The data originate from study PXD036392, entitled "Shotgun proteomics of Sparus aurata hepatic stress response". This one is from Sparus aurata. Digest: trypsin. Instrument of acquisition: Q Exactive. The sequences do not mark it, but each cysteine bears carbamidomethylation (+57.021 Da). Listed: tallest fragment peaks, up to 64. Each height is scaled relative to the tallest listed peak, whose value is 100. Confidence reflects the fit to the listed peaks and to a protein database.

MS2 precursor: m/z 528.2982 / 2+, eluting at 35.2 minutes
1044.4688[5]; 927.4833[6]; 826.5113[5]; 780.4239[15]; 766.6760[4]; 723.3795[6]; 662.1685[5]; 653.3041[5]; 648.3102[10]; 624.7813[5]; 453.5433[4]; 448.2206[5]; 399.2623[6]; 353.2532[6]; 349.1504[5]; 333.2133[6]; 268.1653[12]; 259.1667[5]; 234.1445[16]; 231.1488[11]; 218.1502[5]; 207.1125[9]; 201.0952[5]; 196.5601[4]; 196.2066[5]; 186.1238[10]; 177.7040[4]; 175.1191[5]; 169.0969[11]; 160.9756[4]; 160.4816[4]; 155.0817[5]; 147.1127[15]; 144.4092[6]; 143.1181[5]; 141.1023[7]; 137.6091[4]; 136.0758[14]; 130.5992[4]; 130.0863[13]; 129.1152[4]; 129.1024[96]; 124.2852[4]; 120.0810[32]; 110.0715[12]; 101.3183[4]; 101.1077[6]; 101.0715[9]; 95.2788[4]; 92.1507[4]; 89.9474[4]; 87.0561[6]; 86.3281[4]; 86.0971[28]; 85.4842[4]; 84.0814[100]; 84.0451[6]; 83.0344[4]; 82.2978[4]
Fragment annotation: 147.1127 (y1) | 234.1445 (y2) | 333.2133 (y3) | 780.4239 (y7) | 927.4833 (y8) | 723.3795 (b6) | 129.1024 (y1-H2O) | 130.0863 (y1-NH3) | 101.1077 (a1) | 84.0814 (imm. K-NH3) | 87.0561 (imm. N) | 120.0810 (imm. F)
Proposed sequence: KFFSNVVSK (confidence 0.99)
Modifications: none | Formula: C50H78N12O13 | Calculated monoisotopic mass: 1054.5811 Da | Mass error: +0.7 ppm | Protein match: Bifunctional purine biosynthesis protein ATIC (ATIC, A0A671X2J0) | Location: 407-415 | Protein's organism: Sparus aurata